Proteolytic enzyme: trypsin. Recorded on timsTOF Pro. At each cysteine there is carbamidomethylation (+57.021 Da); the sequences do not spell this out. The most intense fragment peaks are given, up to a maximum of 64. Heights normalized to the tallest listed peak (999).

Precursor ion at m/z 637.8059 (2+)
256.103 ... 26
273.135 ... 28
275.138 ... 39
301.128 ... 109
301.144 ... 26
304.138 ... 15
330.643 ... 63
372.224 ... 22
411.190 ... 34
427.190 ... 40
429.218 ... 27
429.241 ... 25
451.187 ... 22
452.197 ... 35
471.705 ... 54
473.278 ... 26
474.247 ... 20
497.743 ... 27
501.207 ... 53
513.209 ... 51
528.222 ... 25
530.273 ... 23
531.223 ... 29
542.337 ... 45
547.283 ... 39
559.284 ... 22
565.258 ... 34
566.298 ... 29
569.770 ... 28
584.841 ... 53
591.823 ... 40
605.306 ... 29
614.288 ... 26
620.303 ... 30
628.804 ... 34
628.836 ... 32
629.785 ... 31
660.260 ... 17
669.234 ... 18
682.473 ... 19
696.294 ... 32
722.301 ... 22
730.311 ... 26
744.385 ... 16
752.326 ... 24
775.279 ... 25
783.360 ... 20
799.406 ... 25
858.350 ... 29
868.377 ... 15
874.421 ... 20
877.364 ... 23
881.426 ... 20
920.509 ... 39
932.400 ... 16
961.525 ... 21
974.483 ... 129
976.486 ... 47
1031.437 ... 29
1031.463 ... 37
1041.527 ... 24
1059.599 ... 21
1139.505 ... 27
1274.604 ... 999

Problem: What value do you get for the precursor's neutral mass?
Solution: The value is 1273.597 Da, the product of (m/z − 1.00728) and 2.

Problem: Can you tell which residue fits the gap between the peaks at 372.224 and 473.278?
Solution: The difference is 101.054, which corresponds to threonine (T), residue mass 101.048.

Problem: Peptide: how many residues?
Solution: Its length is 12 residues.

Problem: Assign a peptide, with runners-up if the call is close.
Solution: HYTEEAATGAPK, probability 0.99

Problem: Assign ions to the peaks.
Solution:
273.135: a2+
301.128: b2+
372.224: y4+
452.197: b8++
471.705: b9-H2O++
473.278: y5+
513.209: b4-H2O+
531.223: b4+
628.804: precursor-H2O++
660.260: b5+
744.385: y8+
974.483: y10+
1031.437: b10+
1274.604: precursor+